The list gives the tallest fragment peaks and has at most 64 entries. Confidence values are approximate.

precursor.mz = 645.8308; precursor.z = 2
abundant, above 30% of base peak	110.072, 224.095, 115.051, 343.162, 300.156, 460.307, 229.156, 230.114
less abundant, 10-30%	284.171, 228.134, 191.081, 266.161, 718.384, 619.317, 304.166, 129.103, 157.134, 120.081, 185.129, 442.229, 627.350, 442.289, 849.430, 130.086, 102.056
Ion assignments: 284.17 [y2 +HK], 619.32 [y5 +STF], 718.38 [y6 +V], 849.43 [y7 +M], 115.05 [b1 +(+43.01)-A], 228.13 [b2 +L], 343.16 [b3 +D], 442.23 [b4 +V], 129.10 [y1-H2O], 130.09 [y1-NH3], 266.16 [y2-H2O], 110.07 [immonium H], 120.08 [immonium F]
Putative peptide: (+43.01)-ALDVMVSTFHK
Reliability: fair, 80%
Precursor neutral mass: 1289.647 Da

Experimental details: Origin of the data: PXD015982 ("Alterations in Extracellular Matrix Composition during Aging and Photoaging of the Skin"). Derived from Homo sapiens. Experimental condition: material: skin, inner arm (sun-protected); extract: cellular fraction (NaCl/CHAPS). For digestion, trypsin was used. Acquisition was done on LTQ Orbitrap Velos.